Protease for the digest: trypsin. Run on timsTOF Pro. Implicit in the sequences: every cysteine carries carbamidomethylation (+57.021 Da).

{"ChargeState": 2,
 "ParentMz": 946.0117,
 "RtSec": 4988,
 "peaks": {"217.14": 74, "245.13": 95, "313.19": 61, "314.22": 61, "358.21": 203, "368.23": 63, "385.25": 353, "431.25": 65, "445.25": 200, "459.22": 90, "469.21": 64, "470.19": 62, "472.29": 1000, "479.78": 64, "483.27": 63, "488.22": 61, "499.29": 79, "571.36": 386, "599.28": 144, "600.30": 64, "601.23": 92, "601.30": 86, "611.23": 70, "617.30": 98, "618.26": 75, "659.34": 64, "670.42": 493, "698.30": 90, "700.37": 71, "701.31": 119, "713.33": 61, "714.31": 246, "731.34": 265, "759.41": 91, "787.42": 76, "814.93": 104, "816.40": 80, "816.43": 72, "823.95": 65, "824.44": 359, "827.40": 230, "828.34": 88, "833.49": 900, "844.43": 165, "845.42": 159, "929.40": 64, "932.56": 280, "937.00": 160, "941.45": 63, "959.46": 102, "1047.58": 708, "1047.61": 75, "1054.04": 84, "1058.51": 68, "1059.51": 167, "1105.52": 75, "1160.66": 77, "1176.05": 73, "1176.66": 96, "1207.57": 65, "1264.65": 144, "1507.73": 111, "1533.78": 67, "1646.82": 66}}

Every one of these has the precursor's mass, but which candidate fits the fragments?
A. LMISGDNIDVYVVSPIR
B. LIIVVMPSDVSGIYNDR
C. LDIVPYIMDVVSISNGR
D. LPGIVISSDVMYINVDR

Candidate A. Matched b and y ions stand at 18 for A, 0 for B, 0 for C and 0 for D.

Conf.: high, 99%
Peak identities: a2 217.14 | b2 245.13 | b3 358.21 | y3-NH3 368.23 | y3 385.25 | b4 445.25 | y4 472.29 | y5 571.36 | b6-H2O 599.28 | b6 617.30 | y6 670.42 | b7-H2O 713.33 | b7-NH3 714.31 | b7 731.34 | y15-H2O^2 814.93 | a8 816.43 | y15^2 823.95 | b8-NH3 827.40 | y7 833.49 | b8 844.43 | y8 932.56 | precursor-H2O^2 937.00 | b9-H2O 941.45 | b9 959.46 | y9 1047.58 | b10 1058.51 | y10 1160.66 | y14 1533.78